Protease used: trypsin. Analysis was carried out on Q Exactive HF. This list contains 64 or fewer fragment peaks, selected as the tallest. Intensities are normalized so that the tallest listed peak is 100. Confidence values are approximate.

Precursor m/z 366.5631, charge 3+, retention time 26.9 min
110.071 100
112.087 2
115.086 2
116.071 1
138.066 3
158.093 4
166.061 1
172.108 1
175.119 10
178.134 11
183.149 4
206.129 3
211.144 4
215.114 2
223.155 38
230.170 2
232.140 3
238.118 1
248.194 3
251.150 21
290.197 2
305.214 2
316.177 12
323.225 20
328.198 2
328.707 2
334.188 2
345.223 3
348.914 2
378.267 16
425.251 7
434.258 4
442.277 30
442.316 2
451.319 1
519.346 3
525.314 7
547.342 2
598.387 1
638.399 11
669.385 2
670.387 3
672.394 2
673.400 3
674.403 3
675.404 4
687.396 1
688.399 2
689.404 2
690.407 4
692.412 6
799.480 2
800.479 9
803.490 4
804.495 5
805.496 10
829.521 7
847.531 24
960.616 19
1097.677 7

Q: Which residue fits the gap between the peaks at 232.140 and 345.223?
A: Observed 113.083, residue mass 113.084, matched to leucine or isoleucine (L/I).

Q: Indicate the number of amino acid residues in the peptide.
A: 7 residues.

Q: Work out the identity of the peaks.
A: {"110.071": "Imm-H", "442.277": "b1", "638.399": "b3-18", "175.119": "y1", "525.314": "y5-18", "425.251": "y4-17", "1097.677": "precursor", "158.093": "y1-17", "345.223": "y3", "232.140": "y2", "112.087": "Imm-R-17", "305.214": "tag ion", "328.198": "y3-17", "215.114": "y2-17", "328.707": "b3^2"}

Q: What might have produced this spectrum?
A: [+304.2071]-HLTPLGR (highly likely)